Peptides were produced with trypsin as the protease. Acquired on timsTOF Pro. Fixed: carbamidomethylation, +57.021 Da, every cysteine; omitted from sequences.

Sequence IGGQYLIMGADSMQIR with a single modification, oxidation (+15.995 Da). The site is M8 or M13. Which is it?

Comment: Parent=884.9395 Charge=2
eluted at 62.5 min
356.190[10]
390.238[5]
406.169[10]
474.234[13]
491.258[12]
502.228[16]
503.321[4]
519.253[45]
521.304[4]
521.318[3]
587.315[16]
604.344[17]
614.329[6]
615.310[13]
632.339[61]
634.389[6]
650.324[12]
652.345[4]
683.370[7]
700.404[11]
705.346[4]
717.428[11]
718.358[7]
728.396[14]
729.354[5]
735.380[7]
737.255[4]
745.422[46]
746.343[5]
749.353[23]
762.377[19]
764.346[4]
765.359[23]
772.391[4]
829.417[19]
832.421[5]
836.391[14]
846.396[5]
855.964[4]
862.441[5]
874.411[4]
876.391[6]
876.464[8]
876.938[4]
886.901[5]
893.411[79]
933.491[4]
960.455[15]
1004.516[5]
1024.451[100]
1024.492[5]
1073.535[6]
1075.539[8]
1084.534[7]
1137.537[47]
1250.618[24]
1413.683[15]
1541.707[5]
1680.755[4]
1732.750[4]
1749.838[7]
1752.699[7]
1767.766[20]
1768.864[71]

The modification is assigned to M13: IGGQYLIMGADSM[Oxidation]QIR. Evidence: y6 at 765.359, y7 at 836.391 and y8 at 893.411. Fits M13. Does not fit M8.

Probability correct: 0.99
Fragment annotation: y5 650.324, y6 765.359, y7 836.391, y8 893.411, y9 1024.451, y10 1137.537, y11 1250.618, y12 1413.683, b4 356.190, b5 519.253, b6 632.339, b7 745.422, b8 876.464, b9 933.491, b10 1004.516, y7-CH4SO 772.391, y8-CH4SO 829.417, y8-NH3 876.391, y9-CH4SO 960.455, y10-CH4SO 1073.535, y13-H2O^2+ 762.377, b5-NH3 502.228, b6-H2O 614.329, b6-NH3 615.310, b7-NH3 728.396, a5 491.258, a6 604.344, a7 717.428, precursor 1768.864, int YLI 390.238, int GGQY 406.169